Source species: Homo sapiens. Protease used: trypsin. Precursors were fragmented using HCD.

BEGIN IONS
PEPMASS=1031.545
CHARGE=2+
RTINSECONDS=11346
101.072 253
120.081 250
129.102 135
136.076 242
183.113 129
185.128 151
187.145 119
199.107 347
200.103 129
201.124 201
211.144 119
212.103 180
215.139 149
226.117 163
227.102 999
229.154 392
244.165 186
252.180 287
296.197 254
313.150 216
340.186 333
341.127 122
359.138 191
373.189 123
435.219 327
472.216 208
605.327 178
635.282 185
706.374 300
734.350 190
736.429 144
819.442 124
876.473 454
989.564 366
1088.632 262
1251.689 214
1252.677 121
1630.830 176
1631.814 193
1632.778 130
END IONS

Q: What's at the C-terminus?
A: Lysine, i.e. K.

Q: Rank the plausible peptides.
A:
1) PELPTC(cam)LYVIGLTGISGSGK - secure

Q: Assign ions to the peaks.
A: 129.102 [y1-18] | 136.076 [Y immonium] | 183.113 [internal IS-18] | 187.145 [internal LT-28] | 199.107 [a2] | 201.124 [internal IS] | 211.144 [internal LP] | 215.139 [internal LT] | 227.102 [b2] | 340.186 [b3] | 341.127 [internal PTC(cam)-18] | 359.138 [internal PTC(cam)] | 435.219 [y5] | 605.327 [y7] | 635.282 [internal PTC(cam)LY] | 706.374 [y8] | 734.350 [internal PTC(cam)LYV] | 819.442 [y9] | 876.473 [y10] | 989.564 [y11] | 1088.632 [y12] | 1251.689 [y13]

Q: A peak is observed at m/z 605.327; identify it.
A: It is y7 at m/z 605.327: the last 7 residues (GISGSGK), charge 1+.

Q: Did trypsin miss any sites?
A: Zero missed sites.

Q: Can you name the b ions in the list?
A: b2 and b3.

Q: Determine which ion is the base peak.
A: The peak at m/z 227.102 belongs to b2, i.e. the first 2 residues (PE), charge 1+.